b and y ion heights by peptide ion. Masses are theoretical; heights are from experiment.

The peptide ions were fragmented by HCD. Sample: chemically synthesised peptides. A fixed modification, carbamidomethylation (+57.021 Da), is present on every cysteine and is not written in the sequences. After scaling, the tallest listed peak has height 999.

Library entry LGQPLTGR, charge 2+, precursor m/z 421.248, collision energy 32
171.113|110 (b2)
175.119|240 (y1)
232.140|70 (y2)
272.166|80 (y5^2)
299.171|60 (b3)
333.188|140 (y3)
446.272|110 (y4)
543.325|999 (y5)
671.383|40 (y6)
728.405|190 (y7)

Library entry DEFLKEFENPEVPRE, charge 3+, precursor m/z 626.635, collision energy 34
148.060|210 (y1)
245.077|629 (b2)
304.162|30 (y2)
317.166|20 (b5^2)
363.693|999 (y6^2)
392.145|340 (b3)
401.214|659 (y3)
420.714|20 (y7^2)
500.283|619 (y4)
505.229|90 (b4)
629.325|410 (y5)
633.324|30 (b5)
687.338|100 (y11^2)
726.378|889 (y6)
743.880|40 (y12^2)
762.367|170 (b6)
817.415|60 (y13^2)
840.421|120 (y7)
909.435|110 (b7)
969.464|40 (y8)
1038.478|90 (b8)
1116.532|30 (y9)
1152.521|50 (b9)
1245.575|30 (y10)

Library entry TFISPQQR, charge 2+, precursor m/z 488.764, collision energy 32
175.119|71 (y1)
249.123|423 (b2)
264.648|118 (y4^2)
303.178|35 (y2)
308.164|35 (y5^2)
362.207|35 (b3)
431.236|35 (y3)
528.289|458 (y4)
615.321|917 (y5)
728.405|999 (y6)
875.473|35 (y7)